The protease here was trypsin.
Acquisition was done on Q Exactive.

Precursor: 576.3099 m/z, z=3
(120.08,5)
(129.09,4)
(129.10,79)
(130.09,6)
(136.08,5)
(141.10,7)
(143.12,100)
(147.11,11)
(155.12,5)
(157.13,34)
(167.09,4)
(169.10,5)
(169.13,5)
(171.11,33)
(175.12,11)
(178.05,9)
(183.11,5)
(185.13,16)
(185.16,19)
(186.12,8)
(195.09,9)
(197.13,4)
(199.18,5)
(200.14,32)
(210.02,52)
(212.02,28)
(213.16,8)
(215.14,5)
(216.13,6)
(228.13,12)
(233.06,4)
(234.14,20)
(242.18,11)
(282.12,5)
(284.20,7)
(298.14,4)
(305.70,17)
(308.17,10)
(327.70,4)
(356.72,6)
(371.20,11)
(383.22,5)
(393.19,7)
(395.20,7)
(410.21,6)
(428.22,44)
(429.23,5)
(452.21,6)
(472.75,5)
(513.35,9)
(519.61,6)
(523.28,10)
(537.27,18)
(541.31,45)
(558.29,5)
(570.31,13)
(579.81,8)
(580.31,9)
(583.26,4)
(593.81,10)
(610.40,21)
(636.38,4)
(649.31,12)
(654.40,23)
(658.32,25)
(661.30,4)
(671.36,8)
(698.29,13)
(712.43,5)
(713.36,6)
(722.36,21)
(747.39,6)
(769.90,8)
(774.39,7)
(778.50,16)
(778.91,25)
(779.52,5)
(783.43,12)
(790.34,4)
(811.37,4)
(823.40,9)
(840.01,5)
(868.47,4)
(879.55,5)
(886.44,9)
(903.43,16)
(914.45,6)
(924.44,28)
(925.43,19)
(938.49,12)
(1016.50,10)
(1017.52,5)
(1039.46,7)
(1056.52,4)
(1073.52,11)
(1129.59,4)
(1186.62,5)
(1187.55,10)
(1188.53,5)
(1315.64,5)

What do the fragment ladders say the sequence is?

For precursor m/z 576.3099 and charge 3+: neutral mass 1725.908 Da.

We read the y series from the C-terminus, starting from water plus a proton (19.018):
y1 147.11: +128.09 = K
y2 234.14: +87.03 = S
y3 371.20: +137.06 = H
y4 428.22: +57.02 = G
y5 541.31: +113.09 = L/I
y6 654.40: +113.09 = L/I
y7 783.43: +129.03 = E
y8 886.44: +103.01 = C
y 1187.55: +301.11 = perhaps D + W (order unknown)
y 1315.64: +128.09 = K
From: last y ion; to: whole peptide (MH+); difference: 411.28 = an unread stretch

For the b series, read from the N-terminus and start from a proton (1.007):
b2 171.11: +170.10 = perhaps A + V, or G + L/I (order unknown)
b3 284.20: +113.09 = L/I
b 712.43: +428.23 = an unread stretch
b 1073.52: +361.09 = an unread stretch
b 1186.62: +113.10 = L/I

Between the cleavages of b 284.20 and y 1315.64, by the precursor mass: 128.08 = K
Between the cleavages of b 712.43 and y 1187.55, by the precursor mass: 172.06 = perhaps D + G (order unknown)
Between the cleavages of b 712.43 and y 886.44, by the precursor mass: 129.05 = E

Sequence with mass gaps: (170.10 Da)LKK(172.06 Da)ECELLGHSK. Read L as L or I.

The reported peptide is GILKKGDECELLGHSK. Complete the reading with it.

GI weighs 170.106, for the gap of 170.10.
GD weighs 172.048, for the gap of 172.06.
The whole peptide comes to 1725.908 Da, against 1725.908 measured.

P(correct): 0.99
What each peak is: 147.11 [y1] | 234.14 [y2] | 371.20 [y3] | 428.22 [y4] | 541.31 [y5] | 654.40 [y6] | 327.70 [y6^2] | 783.43 [y7] | 886.44 [y8] | 1187.55 [y11] | 1315.64 [y12] | 658.32 [y12^2] | 722.36 [y13^2] | 778.91 [y14^2] | 519.61 [y14^3] | 171.11 [b2] | 284.20 [b3] | 712.43 [b7] | 356.72 [b7^2] | 472.75 [b9^2] | 1073.52 [b10] | 537.27 [b10^2] | 1186.62 [b11] | 593.81 [b11^2] | 747.39 [b14^2] | 129.10 [y1-H2O] | 130.09 [y1-NH3] | 216.13 [y2-H2O] | 410.21 [y4-H2O] | 636.38 [y6-H2O] | 383.22 [y7-H2O^2] | 649.31 [y12-H2O^2] | 713.36 [y13-H2O^2] | 769.90 [y14-H2O^2] | 143.12 [a2] | 570.31 [prec-H2O^3] | 167.09 [internal GH-CO] | 186.12 [internal KG] | 195.09 [internal GH] | 233.06 [internal EC] | 242.18 [internal LK] | 282.12 [internal GHS] | 308.17 [internal LGH] | 395.20 [internal LGHS]